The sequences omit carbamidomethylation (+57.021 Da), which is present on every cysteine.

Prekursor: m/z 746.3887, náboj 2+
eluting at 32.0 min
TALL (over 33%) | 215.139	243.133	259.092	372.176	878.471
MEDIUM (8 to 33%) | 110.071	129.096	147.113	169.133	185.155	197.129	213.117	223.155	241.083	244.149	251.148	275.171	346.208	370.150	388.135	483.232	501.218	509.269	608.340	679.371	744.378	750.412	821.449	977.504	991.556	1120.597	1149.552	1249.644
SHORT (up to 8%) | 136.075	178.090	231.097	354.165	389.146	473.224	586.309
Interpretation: IEEELGAAAVYAGAK
Conf.: near certain, 99%
Modified residues: none
Elemental formula: C66H106N16O23
Error: +0.8 ppm
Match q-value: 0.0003
Measured neutral mass: 1490.763 Da
Order taken from the database: I1-E2, G13-A14
Fragment assignments:
immonium Y: 136.075
y1: 147.113
a2: 215.139
EE-CO internal: 231.097
EE-H2O internal: 241.083
b2: 243.133
EE internal: 259.092
y3: 275.171
y4: 346.208
b3-H2O: 354.165
b3: 372.176
EEE internal: 388.135
a4: 473.224
b4: 501.218
y5: 509.269
y6: 608.340
y7: 679.371
y8: 750.412
y9: 821.449
y10: 878.471
y11: 991.556
y12: 1120.597
y13: 1249.644

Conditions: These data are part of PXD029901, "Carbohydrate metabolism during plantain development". The sample was sourced from Musa AAB Group. Fruit pulp proteomes of two plantain banana cultivars were followed from bunch emergence to maturity to study starch and sugar synthesis and breakdown. Five plants per cultivar were sampled repeatedly, one fruit per plant, at successive weeks after bunch emergence (6 to 12 weeks analysed by proteomics), combined with metabolite quantification and flux modelling. Experimental condition: material: fruit pulp; extract: phenol extraction, ammonium acetate precipitation, tryptic digest. The digesting enzyme was trypsin. For these measurements the instrument was Q Exactive.